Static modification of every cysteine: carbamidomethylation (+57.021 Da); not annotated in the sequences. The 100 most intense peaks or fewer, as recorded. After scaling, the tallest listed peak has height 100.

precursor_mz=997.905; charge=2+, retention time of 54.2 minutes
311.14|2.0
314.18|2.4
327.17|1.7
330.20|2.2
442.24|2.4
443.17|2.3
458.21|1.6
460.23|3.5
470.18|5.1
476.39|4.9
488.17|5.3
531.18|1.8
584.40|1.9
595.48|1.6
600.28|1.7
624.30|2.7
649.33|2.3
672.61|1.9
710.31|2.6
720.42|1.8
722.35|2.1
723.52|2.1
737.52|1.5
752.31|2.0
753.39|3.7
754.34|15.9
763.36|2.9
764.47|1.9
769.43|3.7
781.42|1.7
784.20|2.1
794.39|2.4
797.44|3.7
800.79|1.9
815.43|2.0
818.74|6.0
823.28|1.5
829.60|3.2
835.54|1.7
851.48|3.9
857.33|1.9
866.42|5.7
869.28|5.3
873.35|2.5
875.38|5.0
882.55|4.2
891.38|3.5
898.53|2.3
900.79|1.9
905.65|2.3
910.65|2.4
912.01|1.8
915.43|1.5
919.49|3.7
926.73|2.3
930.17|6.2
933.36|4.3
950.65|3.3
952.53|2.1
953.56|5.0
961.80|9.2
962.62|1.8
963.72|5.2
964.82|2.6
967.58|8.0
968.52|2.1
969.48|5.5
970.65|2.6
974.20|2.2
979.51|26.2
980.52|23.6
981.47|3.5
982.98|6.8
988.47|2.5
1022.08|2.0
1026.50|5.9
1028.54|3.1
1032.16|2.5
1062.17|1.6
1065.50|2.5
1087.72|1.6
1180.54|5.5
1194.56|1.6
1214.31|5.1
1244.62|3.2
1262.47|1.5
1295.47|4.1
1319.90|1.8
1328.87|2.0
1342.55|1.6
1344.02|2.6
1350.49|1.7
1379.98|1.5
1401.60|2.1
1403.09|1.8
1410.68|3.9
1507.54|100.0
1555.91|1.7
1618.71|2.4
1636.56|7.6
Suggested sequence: SSALEPDDDDDDEDTVTR
How sure: almost certain, 99%
PTMs: none
Formula: C77H119N21O41
Monoisotopic mass: 1993.7872 Da
Matched intensity: 38%
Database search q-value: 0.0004
Neutral mass: 1993.795 Da
Order not fixed by the main ion series: S1-A3, P6-D7, D10-D14, T15-R18
Ion assignments: 460.23 (a(5)); 470.18 (b(5)-H2O); 476.39 (y(4)); 488.17 (b(5)); 754.34 (y(13)(2+)); 797.44 (b(8)-H2O); 815.43 (b(8)); 818.74 (y(14)(2+)); 875.38 (y(15)(2+)); 933.36 (y(8)-NH3); 1065.50 (y(9)); 1180.54 (y(10)); 1295.47 (y(11)); 1507.54 (y(13)); 1636.56 (y(14))

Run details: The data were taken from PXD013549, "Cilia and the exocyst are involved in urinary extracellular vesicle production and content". The sample was sourced from Canis lupus familiaris. The sample: strain: MDCK; material: extracellular vesicles from conditioned medium; medium: MEM with 5% exosome-depleted FBS; extract: ultracentrifugation pellet, tryptic digest. Protease used: trypsin. What were the spectra measured on? LTQ Orbitrap Elite. The fragment scans are low resolution (about ±0.5 m/z).